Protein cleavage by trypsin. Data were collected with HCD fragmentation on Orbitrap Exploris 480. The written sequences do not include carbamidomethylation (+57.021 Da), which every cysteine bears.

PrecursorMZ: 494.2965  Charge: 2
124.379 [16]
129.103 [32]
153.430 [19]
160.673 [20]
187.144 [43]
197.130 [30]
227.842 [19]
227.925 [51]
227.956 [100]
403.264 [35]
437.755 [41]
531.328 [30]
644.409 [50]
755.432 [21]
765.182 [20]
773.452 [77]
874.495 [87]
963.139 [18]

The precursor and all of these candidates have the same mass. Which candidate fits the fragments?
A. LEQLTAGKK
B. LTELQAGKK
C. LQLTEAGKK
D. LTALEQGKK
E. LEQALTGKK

(B)

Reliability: very strong
Fragment annotation:
874.495,y8
773.452,y7
644.409,y6
187.144,a2
437.755,y8^2
403.264,y4
129.103,y1-18
197.130,b2-18
531.328,y5
755.432,y7-18